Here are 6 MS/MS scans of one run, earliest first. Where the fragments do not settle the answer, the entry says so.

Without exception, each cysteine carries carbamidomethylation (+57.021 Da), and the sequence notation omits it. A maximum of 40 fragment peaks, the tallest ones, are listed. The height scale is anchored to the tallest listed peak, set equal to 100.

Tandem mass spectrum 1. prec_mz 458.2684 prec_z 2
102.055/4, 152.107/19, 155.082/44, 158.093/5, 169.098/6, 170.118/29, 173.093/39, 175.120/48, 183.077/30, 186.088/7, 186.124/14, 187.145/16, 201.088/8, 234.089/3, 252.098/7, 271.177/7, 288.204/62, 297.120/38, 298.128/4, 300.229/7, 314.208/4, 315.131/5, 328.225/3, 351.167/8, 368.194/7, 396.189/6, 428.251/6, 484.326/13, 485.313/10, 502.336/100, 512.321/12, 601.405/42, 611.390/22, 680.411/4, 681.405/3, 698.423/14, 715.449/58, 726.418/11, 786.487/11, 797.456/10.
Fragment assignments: 175.120 is y1+, 288.204 is y2+, 502.336 is y3+, 601.405 is y4+, 715.449 is y5+, 786.487 is y6+, 201.088 is b2+, 315.131 is b3+, 158.093 is y1-NH3+, 271.177 is y2-NH3+, 484.326 is y3-H2O+, 485.313 is y3-NH3+, 698.423 is y5-NH3+, 183.077 is b2-H2O+, 297.120 is b3-H2O+, 396.189 is b4-H2O+, 102.055 is a1+, 173.093 is a2+, 186.088 is internal-AN, 300.229 is internal-K(+86.04)L-CO, 314.208 is internal-VK(+86.04), 328.225 is internal-K(+86.04)L, 428.251 is internal-NVK(+86.04)
Best candidate: EANVK(+86.04)LR
Chance of being right: 0.90

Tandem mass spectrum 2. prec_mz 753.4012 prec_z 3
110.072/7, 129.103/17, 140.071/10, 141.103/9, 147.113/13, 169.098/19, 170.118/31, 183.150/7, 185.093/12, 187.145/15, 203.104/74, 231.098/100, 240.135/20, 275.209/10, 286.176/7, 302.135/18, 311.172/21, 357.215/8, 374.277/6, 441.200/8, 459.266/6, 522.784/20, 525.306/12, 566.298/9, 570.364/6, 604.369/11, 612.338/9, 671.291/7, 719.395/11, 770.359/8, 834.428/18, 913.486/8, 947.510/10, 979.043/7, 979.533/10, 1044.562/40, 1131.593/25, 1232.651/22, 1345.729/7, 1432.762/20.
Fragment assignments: 147.113 is y1+, 275.209 is y2+, 374.277 is y3+, 604.369 is y5+, 719.395 is y6+, 834.428 is y7+, 947.510 is y8+, 1044.562 is y9+, 522.784 is y9++, 1131.593 is y10+, 566.298 is y10++, 1232.651 is y11+, 1345.729 is y12+, 1432.762 is y13+, 979.043 is y18++, 231.098 is b2+, 302.135 is b3+, 129.103 is y1-H2O+, 203.104 is a2+, 141.103 is internal-AP-CO, 169.098 is internal-AP, 185.093 is internal-SP, 240.135 is internal-APA, 286.176 is internal-AK(+86.04), 311.172 is internal-APAA, 357.215 is internal-AAK(+86.04), 441.200 is internal-PLDD, 525.306 is internal-PAAAK(+86.04), 612.338 is internal-PAAAK(+86.04)S, 671.291 is internal-PLDDTE
Best candidate: TEAPAAAK(+86.04)SLTSPLDDTEVKK
Chance of being right: 0.90

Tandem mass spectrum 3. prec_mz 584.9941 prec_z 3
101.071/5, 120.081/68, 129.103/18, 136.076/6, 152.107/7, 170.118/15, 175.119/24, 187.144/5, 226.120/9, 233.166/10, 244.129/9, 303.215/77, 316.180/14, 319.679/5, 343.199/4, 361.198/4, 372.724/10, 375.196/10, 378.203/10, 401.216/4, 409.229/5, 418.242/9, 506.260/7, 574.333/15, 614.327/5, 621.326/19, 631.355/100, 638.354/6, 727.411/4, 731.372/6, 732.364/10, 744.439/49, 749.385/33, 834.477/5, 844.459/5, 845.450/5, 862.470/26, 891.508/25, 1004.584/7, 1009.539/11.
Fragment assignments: 175.119 is y1+, 744.439 is y5+, 372.724 is y5++, 891.508 is y6+, 1004.584 is y7+, 749.385 is b7+, 862.470 is b8+, 1009.539 is b9+, 727.411 is y5-NH3+, 731.372 is b7-H2O+, 732.364 is b7-NH3+, 844.459 is b8-H2O+, 845.450 is b8-NH3+, 834.477 is a8+, 101.071 is imm Q, 120.081 is imm F, 136.076 is imm Y
Best candidate: SLYLNASLFQNLK(+86.04)R
Chance of being right: 0.40

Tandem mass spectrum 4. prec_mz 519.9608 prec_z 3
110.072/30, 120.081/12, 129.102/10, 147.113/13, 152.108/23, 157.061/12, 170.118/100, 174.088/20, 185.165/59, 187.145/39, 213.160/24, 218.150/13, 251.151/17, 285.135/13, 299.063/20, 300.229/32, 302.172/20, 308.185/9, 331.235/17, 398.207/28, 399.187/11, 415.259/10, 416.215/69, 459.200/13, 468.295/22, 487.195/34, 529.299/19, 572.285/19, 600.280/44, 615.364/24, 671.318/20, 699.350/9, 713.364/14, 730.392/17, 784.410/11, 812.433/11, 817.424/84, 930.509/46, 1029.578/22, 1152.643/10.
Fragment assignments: 147.113 is y1+, 218.150 is y2+, 331.235 is y3+, 468.295 is y4+, 615.364 is y5+, 308.185 is y5++, 730.392 is y6+, 817.424 is y7+, 930.509 is y8+, 1029.578 is y9+, 416.215 is b3+, 529.299 is b4+, 129.102 is y1-H2O+, 713.364 is y6-NH3+, 398.207 is b3-H2O+, 399.187 is b3-NH3+, 174.088 is a2+, 185.165 is internal-IV-CO, 213.160 is internal-IV, 251.151 is internal-HL, 285.135 is internal-FH, 302.172 is internal-SK(+86.04), 415.259 is internal-SK(+86.04)I, 487.195 is internal-SDFH, 110.072 is imm H, 120.081 is imm F
Best candidate: NSK(+86.04)IVISDFHLAK
Chance of being right: 0.90

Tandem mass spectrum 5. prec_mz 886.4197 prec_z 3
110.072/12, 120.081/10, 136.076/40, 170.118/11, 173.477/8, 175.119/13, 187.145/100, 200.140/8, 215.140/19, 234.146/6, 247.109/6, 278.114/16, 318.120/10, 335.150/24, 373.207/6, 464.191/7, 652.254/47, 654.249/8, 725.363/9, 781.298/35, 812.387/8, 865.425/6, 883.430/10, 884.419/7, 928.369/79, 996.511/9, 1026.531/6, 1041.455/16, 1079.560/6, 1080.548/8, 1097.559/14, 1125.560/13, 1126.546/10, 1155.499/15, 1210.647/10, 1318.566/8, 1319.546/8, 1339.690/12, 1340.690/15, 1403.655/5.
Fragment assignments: 175.119 is y1+, 335.150 is y2+, 464.191 is y3+, 652.254 is y5+, 781.298 is y6+, 928.369 is y7+, 1041.455 is y8+, 1155.499 is y9+, 1318.566 is y10+, 215.140 is b2+, 373.207 is b4+, 1026.531 is b9+, 1097.559 is b10+, 1210.647 is b11+, 1339.690 is b12+, 318.120 is y2-NH3+, 1079.560 is b10-H2O+, 1080.548 is b10-NH3+, 187.145 is a2+, 278.114 is internal-YN, 110.072 is imm H, 120.081 is imm F, 136.076 is imm Y, 1340.690 is b12+ iso1
Best candidate: TISAK(+86.04)THNSALEYNIFEGMECR
Chance of being right: 0.90

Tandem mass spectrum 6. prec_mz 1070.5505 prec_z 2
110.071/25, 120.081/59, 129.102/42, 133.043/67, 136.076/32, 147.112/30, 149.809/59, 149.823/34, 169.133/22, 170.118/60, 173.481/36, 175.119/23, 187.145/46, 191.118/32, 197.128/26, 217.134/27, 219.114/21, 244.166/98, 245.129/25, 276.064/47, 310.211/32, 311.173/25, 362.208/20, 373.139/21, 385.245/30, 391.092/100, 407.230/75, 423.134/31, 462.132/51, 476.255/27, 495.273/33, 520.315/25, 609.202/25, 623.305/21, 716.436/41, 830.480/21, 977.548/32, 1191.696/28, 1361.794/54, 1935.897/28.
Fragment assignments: 147.112 is y1+, 244.166 is y2+, 407.230 is y3+, 520.315 is y4+, 716.436 is y6+, 830.480 is y7+, 977.548 is y8+, 1361.794 is y11+, 219.114 is b2+, 609.202 is b5+, 129.102 is y1-H2O+, 191.118 is a2+, 310.211 is internal-PVL, 311.173 is internal-NPV, 385.245 is internal-GLK(+86.04), 391.092 is internal-CDD, 423.134 is internal-FCD, 462.132 is internal-CDDA, 476.255 is internal-K(+86.04)FN, 120.081 is imm F, 133.043 is imm C(cam), 136.076 is imm Y
Best candidate: AFCDDAVGLK(+86.04)FNPVLYPK
Chance of being right: 0.90

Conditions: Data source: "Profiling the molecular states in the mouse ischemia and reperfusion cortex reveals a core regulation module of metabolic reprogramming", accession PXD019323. Sample origin: Mus musculus. Enzymatic digestion was performed using trypsin. Acquisition: HCD on Q Exactive Plus.